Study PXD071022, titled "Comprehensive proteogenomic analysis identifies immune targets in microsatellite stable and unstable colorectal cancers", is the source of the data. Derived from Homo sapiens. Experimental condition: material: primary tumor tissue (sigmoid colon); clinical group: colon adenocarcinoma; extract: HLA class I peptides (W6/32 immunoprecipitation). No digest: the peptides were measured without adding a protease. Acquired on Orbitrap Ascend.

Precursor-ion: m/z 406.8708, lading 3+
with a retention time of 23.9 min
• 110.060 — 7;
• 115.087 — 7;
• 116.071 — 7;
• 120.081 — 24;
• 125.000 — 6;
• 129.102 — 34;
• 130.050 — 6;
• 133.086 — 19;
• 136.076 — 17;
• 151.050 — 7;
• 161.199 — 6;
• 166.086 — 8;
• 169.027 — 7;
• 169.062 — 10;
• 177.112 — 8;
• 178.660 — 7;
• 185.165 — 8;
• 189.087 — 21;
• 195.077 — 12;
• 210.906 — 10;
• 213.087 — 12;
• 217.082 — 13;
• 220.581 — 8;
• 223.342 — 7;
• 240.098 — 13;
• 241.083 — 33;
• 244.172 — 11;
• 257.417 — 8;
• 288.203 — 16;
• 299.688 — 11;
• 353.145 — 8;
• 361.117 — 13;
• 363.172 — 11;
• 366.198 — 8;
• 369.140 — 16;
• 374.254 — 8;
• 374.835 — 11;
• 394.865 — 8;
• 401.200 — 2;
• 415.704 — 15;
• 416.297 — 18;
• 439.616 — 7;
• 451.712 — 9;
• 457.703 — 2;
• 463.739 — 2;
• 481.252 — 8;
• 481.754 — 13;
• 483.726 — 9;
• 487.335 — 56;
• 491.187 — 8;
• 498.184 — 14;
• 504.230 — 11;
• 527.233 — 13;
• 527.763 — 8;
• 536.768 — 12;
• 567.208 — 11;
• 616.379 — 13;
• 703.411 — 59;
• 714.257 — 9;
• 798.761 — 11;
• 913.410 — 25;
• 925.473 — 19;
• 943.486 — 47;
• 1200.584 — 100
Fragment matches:
m/z 240.098: b2-H2O+
m/z 241.083: b2-NH3+
m/z 244.172: y4++
m/z 288.203: y2+
m/z 299.688: y5-H2O++
m/z 369.140: b3-H2O+
m/z 416.297: y3+
m/z 481.252: y8++
m/z 487.335: y4+
m/z 498.184: b4-H2O+
m/z 536.768: y9-H2O++
m/z 616.379: y5+
m/z 703.411: y6+
m/z 714.257: b6-H2O+
m/z 943.486: y8-H2O+
Best match: QEEESEAKRL
Posterior probability: 99%
Chemical formula: C49H83N15O21; Monoisotopic mass: 1217.5888 Da; Precursor mass error: +1.5 ppm; Cleavages seen: 6 of 9; From protein: Pescadillo homolog (PES1, O00541); Protein's organism: Homo sapiens; Observed mass: 1217.591 Da; Stretches of unproven order: Q1-E2, R9-L10